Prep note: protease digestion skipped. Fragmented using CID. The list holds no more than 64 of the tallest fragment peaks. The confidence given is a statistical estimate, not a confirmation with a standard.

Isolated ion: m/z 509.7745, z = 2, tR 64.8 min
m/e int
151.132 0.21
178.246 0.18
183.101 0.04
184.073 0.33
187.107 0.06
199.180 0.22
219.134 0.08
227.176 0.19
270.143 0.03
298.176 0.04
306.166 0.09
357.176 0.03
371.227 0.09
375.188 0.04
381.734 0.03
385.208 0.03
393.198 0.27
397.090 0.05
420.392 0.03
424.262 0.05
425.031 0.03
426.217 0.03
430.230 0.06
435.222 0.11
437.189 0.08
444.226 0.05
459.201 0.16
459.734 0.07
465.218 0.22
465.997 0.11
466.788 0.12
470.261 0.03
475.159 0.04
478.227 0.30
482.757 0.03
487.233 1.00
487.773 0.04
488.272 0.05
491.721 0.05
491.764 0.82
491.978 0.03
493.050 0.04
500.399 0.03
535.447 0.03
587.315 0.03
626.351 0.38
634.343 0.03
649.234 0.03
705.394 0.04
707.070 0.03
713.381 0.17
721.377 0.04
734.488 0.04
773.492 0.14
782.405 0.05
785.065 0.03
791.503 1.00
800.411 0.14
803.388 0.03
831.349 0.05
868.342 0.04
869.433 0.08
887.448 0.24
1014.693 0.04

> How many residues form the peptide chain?
10 residues.

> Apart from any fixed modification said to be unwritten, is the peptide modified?
None to report.

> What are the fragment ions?
y2 219.134, b3 298.176, y3 306.166, y4-H2O 375.188, b4 385.208, y4 393.198, y5-H2O 488.272, b6 626.351, y6 634.343, b7 713.381, y7 721.377, b8-H2O 782.405, b8 800.411, b9-H2O 869.433, b9 887.448

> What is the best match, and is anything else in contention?
SPLSQLSSSL
ID confidence: 0.99

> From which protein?
Ubiquitin-associated protein 2 (UBAP2, Q5T6F2), residues 696 to 705.

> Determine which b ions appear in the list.
b3, b4, b6, b7, b8 and b9.

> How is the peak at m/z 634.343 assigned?
For m/z 634.343, the assignment is y6: the last 6 residues (QLSSSL), charge 1+.